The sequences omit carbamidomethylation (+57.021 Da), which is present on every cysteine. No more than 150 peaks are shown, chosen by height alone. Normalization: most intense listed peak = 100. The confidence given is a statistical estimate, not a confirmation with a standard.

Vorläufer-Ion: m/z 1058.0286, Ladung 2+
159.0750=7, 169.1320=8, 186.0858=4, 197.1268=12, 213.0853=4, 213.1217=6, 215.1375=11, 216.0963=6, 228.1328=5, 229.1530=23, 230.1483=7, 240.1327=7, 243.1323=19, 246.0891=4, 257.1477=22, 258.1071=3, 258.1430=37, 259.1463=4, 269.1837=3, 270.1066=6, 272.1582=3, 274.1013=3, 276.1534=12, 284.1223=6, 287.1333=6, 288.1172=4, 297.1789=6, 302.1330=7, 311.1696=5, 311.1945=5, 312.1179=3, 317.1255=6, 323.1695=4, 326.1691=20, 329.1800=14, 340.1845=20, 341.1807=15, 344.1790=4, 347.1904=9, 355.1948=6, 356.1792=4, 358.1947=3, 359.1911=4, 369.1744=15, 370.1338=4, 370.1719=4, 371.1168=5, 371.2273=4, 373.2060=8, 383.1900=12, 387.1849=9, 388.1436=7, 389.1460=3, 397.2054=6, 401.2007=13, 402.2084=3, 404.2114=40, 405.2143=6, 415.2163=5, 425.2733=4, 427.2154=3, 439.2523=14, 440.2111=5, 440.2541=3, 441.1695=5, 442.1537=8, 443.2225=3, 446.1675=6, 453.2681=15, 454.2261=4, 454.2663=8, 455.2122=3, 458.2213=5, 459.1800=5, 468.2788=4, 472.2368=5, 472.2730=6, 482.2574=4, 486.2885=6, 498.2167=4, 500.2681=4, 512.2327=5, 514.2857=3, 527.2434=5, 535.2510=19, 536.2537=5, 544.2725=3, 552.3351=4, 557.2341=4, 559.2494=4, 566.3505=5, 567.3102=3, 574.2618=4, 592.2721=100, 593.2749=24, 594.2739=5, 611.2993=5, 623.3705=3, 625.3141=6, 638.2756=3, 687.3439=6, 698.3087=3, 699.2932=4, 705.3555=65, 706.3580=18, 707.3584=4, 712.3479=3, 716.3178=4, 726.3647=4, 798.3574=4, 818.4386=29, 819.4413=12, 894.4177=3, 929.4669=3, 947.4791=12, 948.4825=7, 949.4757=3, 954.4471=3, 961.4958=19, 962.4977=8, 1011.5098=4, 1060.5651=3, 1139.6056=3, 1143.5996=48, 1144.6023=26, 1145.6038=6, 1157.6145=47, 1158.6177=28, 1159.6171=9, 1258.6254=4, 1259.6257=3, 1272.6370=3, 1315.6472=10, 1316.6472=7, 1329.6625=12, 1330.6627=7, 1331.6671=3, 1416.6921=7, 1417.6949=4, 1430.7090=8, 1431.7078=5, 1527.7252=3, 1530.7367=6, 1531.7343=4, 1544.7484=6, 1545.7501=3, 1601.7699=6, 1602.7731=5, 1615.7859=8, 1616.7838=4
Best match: IETGVANTGDPVE(me)IIGMGAEK, probability 55% / another sequence or form, probability 45%
Fragment ions: 159.0750 = internal TG; 169.1320 = internal PV-CO; 186.0858 = internal AN; 197.1268 = internal PV; 213.0853 = internal DP; 215.1375 = a2; 216.0963 = internal NT; 228.1328 = internal GVA; 229.1530 = internal E(me)I-CO; 243.1323 = b2; 246.0891 = internal GMG; 257.1477 = internal E(me)I; 258.1071 = internal GAE; 258.1430 = y2-H2O; 259.1463 = y2-H2O+i; 270.1066 = internal GDP; 274.1013 = internal TGD; 276.1534 = y2; 287.1333 = internal ANT; 288.1172 = internal ETG; 317.1255 = internal GMGA; 326.1691 = b3-H2O; 329.1800 = y3-H2O; 340.1845 = internal PVE(me); 344.1790 = b3; 347.1904 = y3; 369.1744 = internal GDPV; 373.2060 = a4; 383.1900 = b4-H2O; 387.1849 = y4-NH3; 388.1436 = internal NTGD; 389.1460 = internal MGAE; 401.2007 = b4; 404.2114 = y4; 405.2143 = y4+i; 453.2681 = internal PVE(me)I; 455.2122 = internal DPVE(me); 472.2730 = a5; 482.2574 = b5-H2O; 500.2681 = b5; 535.2510 = y5; 536.2537 = y5+i; 566.3505 = internal PVE(me)II; 574.2618 = y6-H2O; 592.2721 = y6; 593.2749 = y6+i; 594.2739 = y6+2i; 623.3705 = internal PVE(me)IIG; 687.3439 = y7-H2O; 705.3555 = y7; 706.3580 = y7+i; 707.3584 = y7+2i; 818.4386 = y8; 819.4413 = y8+i; 961.4958 = y9; 962.4977 = y9+i; 1060.5651 = y10; 1139.6056 = y11-H2O; 1157.6145 = y11; 1158.6177 = y11+i; 1159.6171 = y11+2i; 1272.6370 = y12; 1329.6625 = y13; 1330.6627 = y13+i; 1331.6671 = y13+2i; 1430.7090 = y14; 1431.7078 = y14+i; 1527.7252 = y15-NH3; 1544.7484 = y15; 1545.7501 = y15+i; 1615.7859 = y16; 1616.7838 = y16+i

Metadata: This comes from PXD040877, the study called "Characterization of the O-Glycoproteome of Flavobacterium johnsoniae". The origin of the sample is Flavobacterium johnsoniae UW101. Conditions of this sample: strain: UW101; material: soluble fraction; extract: SDS-PAGE gel bands, trypsin digest. The protein sample was treated with trypsin for digestion. The instrument in this experiment was Orbitrap Fusion Lumos.